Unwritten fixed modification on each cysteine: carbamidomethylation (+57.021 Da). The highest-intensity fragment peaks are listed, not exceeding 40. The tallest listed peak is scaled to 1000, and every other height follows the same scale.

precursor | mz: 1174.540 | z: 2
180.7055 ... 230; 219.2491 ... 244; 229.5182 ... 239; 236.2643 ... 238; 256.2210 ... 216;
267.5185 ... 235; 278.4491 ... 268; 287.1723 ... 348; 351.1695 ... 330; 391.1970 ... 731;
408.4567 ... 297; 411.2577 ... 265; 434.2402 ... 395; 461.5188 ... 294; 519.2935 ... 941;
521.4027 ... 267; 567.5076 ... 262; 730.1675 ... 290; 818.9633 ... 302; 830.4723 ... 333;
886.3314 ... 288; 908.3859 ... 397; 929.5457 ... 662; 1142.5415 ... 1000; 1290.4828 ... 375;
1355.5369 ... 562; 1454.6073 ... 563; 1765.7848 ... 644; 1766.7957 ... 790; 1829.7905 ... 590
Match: KFDKPTIVEASCGECQFGM(+15.99)K
Assignment confidence: probable, 90%
Modified residues: oxidation on M19
Bonds covered: 6 of 19
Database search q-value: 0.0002
Taxon: Flavobacterium johnsoniae
Order not fixed by the main ion series: K1-D3, P5-I7, A10-F17, G18-K20
Peak labels: 287.1723 (y3-CH4SO) | 351.1695 (y3) | 391.1970 (b3) | 411.2577 (int(PTIV)) | 434.2402 (y4-CH4SO) | 519.2935 (b4) | 830.4723 (b7) | 929.5457 (b8) | 1142.5415 (p-CH4SO^2) | 1290.4828 (y11) | 1355.5369 (y12-CH4SO) | 1454.6073 (y13-CH4SO) | 1765.7848 (y16-CH4SO) | 1766.7957 (y16-CH4SO iso1) | 1829.7905 (y16)

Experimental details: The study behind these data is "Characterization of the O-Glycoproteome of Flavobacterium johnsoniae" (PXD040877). Sample organism: Flavobacterium johnsoniae UW101. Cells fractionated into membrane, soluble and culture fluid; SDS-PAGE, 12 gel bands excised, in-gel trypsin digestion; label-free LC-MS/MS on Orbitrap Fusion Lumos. Digestion protease: trypsin. What were the spectra measured on? Orbitrap Fusion Lumos.